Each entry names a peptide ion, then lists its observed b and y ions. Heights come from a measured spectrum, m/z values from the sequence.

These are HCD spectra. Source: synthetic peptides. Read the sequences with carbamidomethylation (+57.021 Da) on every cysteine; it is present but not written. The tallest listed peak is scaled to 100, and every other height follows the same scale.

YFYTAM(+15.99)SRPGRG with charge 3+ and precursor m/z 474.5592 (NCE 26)
311.1390 9 b2
386.2146 1 y4
424.2138 4 y8++
474.7376 24 y9++
556.2693 100 y10++
629.8035 28 y11++

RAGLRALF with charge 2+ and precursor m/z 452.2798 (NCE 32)
166.0863 93 y1
228.1455 7 b2
277.6797 69 b5++
279.1703 26 y2
313.1983 36 b6++
369.7403 52 b7++
398.2510 26 b4
676.4141 69 y6
747.4512 100 y7

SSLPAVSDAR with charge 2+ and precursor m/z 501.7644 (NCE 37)
175.0713 8 b2
175.1190 10 y1
246.1561 77 y2
358.1903 25 y7++
361.1830 4 y3
448.2150 18 y4
547.2834 35 y5
618.3206 46 y6
715.3734 100 y7
828.4574 3 y8

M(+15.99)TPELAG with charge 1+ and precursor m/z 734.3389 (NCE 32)
147.0764 4 y2
249.0903 42 b2
260.1605 19 y3
475.1857 24 b4
486.2558 100 y5
588.2698 12 b5
659.3069 5 b6

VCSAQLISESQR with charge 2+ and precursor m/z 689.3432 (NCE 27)
175.1190 12 y1
260.1064 58 b2
347.1384 10 b3
390.2096 11 y3
418.1755 8 b4
519.2521 15 y4
546.2341 12 b5
606.2842 92 y5
639.8090 13 y11++
659.3181 19 b6
719.3682 76 y6
772.4022 10 b7
832.4523 60 y7
960.5109 46 y8
1031.5480 25 y9
1118.5801 100 y10

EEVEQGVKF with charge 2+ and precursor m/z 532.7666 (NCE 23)
166.0863 40 y1
259.0925 28 b2
294.1812 100 y2
354.1898 6 y6++
358.1609 7 b3
393.2496 6 y3
403.7240 24 y7++
450.2711 58 y4
468.2453 1 y8++
487.2035 3 b4
578.3297 41 y5
615.2620 3 b5
707.3723 53 y6
771.3519 16 b7
806.4407 39 y7
899.4469 3 b8
935.4833 2 y8

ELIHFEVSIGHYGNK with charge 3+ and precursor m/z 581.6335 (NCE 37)
147.1128 73 y1
243.1339 63 b2
261.1557 27 y2
309.6534 28 y5++
318.1772 43 y3
338.1641 30 y6++
481.2405 100 y4
493.2769 30 b4
618.2994 32 y5
625.8118 12 y11++
640.3453 12 b5
675.3209 99 y6
694.3413 16 y12++
769.3879 50 b6
788.4050 27 y7
868.4564 29 b7
875.4370 44 y8
955.4883 14 b8
974.5054 32 y9
1103.5480 23 y10
1250.6165 8 y11

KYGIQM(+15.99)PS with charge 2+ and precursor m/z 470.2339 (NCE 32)
203.1026 100 y2
292.1656 4 b2
295.6685 11 b5++
350.1380 11 y3
369.1862 5 b6++
462.2711 13 b4
590.3297 16 b5
737.3651 14 b6